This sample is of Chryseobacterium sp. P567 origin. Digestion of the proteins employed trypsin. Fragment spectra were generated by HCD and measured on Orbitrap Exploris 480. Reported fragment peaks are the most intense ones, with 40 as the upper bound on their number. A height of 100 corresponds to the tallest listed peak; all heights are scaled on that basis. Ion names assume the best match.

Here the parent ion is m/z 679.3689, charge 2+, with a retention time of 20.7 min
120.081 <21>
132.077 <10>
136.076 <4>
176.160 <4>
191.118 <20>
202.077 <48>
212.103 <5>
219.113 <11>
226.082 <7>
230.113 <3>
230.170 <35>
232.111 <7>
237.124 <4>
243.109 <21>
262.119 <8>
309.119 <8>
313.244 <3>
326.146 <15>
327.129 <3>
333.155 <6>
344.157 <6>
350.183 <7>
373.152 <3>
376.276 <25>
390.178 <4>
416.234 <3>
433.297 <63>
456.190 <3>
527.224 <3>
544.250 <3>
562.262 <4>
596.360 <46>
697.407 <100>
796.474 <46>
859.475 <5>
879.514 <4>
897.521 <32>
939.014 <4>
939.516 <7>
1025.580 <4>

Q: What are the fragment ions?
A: 697.407 -> y4; 433.297 -> y2; 596.360 -> y3; 796.474 -> y5; 230.170 -> whole tag; 897.521 -> y6; 376.276 -> y1; 120.081 -> F immonium; 243.109 -> internal NQ; 191.118 -> a2; 326.146 -> internal NQT-H2O; 219.113 -> b2; 262.119 -> internal FN; 333.155 -> b3; 344.157 -> internal NQT; 212.103 -> internal QT-H2O; 1025.580 -> y7; 390.178 -> internal FNQ; 136.076 -> Y immonium; 879.514 -> y6-H2O; 562.262 -> b5; 544.250 -> b5-H2O; 230.113 -> internal QT

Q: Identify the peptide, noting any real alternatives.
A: AFNQTVTYGK(tmt) (prob. 99%)

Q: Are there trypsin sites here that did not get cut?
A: There are none.

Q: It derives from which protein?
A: DNA polymerase III subunit delta (holA, A0AAD0YT22, Chryseobacterium indologenes), residues 48 to 57.

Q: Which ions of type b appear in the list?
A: b2, b3 and b5.